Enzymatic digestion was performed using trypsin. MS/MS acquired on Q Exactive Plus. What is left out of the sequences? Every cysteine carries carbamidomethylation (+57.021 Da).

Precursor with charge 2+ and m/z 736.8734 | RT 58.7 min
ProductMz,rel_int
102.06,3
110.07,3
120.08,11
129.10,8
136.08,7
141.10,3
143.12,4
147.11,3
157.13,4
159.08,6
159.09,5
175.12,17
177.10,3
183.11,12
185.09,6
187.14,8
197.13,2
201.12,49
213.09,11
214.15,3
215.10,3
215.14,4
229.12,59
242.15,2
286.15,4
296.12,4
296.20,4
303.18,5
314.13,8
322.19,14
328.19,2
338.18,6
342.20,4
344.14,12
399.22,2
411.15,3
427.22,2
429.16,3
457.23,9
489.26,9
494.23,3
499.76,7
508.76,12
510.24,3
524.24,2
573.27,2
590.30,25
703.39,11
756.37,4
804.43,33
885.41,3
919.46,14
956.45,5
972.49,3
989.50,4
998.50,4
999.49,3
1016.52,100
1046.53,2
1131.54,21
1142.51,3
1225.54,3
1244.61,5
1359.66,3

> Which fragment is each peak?
175.12 [y1], 303.18 [y2], 489.26 [y3], 590.30 [y4], 703.39 [y5], 804.43 [y6], 919.46 [y7], 1016.52 [y8], 508.76 [y8++], 1131.54 [y9], 1359.66 [y11], 229.12 [b2], 342.20 [b3], 457.23 [b4], 286.15 [y2-NH3], 573.27 [y4-NH3], 998.50 [y8-H2O], 999.49 [y8-NH3], 499.76 [y8-H2O++], 201.12 [a2], 185.09 [int(DP-CO)], 187.14 [int(TI-CO)], 197.13 [int(TI-H2O)], 213.09 [int(DP)], 215.14 [int(TI)], 296.12 [int(PDT-H2O)], 314.13 [int(PDT)], 344.14 [int(DID)], 427.22 [int(PDTI)], 429.16 [int(DPDT)], 159.09 [imm(W)]

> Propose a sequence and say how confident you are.
  LDIDPDTITWQR (99%)